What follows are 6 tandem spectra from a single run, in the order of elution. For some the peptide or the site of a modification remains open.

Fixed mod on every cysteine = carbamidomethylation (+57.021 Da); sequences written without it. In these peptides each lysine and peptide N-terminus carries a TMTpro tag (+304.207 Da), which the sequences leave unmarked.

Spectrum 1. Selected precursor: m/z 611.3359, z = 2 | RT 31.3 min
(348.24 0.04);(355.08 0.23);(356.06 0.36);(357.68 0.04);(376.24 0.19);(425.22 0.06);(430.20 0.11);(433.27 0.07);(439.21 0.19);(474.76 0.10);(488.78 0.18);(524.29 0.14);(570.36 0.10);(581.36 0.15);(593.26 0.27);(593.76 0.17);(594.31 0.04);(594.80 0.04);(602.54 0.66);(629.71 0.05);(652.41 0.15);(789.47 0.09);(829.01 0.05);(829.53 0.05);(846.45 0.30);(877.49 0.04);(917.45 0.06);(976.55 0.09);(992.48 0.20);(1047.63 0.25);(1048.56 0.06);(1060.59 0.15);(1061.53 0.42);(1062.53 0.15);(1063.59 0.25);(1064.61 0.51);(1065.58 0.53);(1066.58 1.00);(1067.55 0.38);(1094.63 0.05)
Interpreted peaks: 348.24 [a1], 357.68 [b5++], 376.24 [b1], 433.27 [b2], 439.21 [b6++], 488.78 [b7++], 524.29 [b8++], 570.36 [b3], 602.54 [precursor-H2O++], 652.41 [y6], 789.47 [y7], 829.53 [y8-NH3], 846.45 [y8], 877.49 [b6], 976.55 [b7], 1047.63 [b8], 1048.56 [b8 isotope]
Possible sequences:
1) AGHGSYVAR [confident, 99%]
Error: -1.2 ppm | Intensity explained: 33% | Precursor neutral mass: 1220.657 Da

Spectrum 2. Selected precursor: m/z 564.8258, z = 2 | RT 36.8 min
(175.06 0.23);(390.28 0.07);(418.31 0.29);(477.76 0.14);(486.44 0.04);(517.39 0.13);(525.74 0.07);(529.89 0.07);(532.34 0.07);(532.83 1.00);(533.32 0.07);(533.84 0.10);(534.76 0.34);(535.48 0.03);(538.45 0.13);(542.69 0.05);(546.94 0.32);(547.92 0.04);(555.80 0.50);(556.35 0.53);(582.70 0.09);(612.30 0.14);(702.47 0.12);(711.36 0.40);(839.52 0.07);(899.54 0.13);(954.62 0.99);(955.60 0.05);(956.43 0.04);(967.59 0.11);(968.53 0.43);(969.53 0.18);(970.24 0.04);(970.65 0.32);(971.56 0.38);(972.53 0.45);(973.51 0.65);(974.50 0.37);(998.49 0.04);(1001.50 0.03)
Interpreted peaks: 175.06 [y1], 390.28 [a1], 418.31 [b1], 477.76 [b6++], 517.39 [b2], 555.80 [precursor-H2O++], 612.30 [y5], 702.47 [b4], 711.36 [y6], 839.52 [b5], 954.62 [b6], 955.60 [b6 isotope]
Possible sequences:
1) IVGQHDR [confident, 99%]
Error: -0.1 ppm | Intensity explained: 34% | Precursor neutral mass: 1127.637 Da

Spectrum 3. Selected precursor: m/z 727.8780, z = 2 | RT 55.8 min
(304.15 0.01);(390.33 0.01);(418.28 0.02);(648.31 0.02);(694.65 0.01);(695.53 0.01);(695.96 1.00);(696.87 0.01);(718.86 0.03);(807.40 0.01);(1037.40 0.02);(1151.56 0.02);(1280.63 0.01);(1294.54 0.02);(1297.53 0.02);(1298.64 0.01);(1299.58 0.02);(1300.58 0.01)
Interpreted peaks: 304.15 [y2], 390.33 [a1], 418.28 [b1], 718.86 [precursor-H2O++], 807.40 [b4], 1037.40 [y9], 1151.56 [b8], 1280.63 [b9]
Possible sequences:
1) ILM(ox)EASGEER [fairly confident, 90%]
Error: +0.5 ppm | Intensity explained: 11% | Precursor neutral mass: 1453.741 Da

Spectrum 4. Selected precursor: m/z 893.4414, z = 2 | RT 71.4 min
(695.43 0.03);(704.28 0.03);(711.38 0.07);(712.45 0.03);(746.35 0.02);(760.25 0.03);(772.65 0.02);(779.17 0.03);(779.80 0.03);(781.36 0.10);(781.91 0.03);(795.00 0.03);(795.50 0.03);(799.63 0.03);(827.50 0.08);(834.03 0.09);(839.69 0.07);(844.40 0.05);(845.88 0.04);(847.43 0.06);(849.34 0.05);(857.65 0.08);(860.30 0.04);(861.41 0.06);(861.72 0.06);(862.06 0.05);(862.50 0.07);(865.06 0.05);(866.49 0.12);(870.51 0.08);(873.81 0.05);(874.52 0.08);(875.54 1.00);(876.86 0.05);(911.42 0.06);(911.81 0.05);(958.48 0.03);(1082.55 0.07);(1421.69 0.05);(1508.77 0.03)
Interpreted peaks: 704.28 [y7], 1082.55 [b7], 1421.69 [b10], 1508.77 [b11]
Possible sequences:
1) TFVGEDEPELSAST [tentative, 60%]
Precursor neutral mass: 1784.868 Da

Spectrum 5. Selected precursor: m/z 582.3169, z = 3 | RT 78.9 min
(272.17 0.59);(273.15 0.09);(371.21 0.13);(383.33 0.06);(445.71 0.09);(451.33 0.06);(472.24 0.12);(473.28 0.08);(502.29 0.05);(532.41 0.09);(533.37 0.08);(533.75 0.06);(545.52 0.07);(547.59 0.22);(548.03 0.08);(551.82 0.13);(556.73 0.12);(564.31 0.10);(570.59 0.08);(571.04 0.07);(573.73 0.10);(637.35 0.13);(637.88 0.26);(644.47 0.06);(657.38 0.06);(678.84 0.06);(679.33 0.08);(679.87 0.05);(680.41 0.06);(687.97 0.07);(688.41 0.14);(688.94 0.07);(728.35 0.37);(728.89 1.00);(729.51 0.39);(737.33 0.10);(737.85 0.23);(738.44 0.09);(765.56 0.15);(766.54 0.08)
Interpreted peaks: 272.17 [y2], 371.21 [y3], 472.24 [y4], 637.35 [b8++], 657.38 [y6], 678.84 [b9-H2O++], 687.97 [b9++], 728.35 [b10-H2O++], 737.85 [b10++], 765.56 [b4], 766.54 [b4 isotope]
Possible sequences:
1) LLYAYCNATVPR [fairly confident, 90%]
Error: -0.8 ppm | Intensity explained: 34% | Precursor neutral mass: 1743.929 Da

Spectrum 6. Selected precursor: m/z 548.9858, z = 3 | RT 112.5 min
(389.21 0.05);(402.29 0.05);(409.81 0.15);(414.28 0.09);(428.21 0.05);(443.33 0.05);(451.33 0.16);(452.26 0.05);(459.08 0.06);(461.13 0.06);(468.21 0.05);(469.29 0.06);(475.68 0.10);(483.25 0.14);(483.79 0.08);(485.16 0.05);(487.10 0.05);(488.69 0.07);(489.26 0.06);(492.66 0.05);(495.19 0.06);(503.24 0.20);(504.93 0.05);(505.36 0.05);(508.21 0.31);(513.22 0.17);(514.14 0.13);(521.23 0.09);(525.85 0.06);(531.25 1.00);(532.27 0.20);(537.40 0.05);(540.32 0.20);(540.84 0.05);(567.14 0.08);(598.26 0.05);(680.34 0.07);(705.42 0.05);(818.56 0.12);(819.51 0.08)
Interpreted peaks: 409.81 [b5++], 414.28 [y4++], 451.33 [y1], 452.26 [y1 isotope], 483.25 [b6++], 531.25 [b7-H2O++], 540.32 [b7++], 680.34 [y3], 705.42 [b4], 818.56 [b5], 819.51 [b5 isotope]
Possible sequences:
1) TLADIFNDK [fairly confident, 90%]
Error: -1.5 ppm | Intensity explained: 46% | Precursor neutral mass: 1643.936 Da

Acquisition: Source organism: Streptomyces formicae. Conditions of this sample: material: whole-cell biomass; medium: SFM agar; time: 5 days growth. The protease here was trypsin. Mass spectrometer: Orbitrap Eclipse. Fragmentation method: CID. Expect fragment mass errors of up to 0.5 m/z.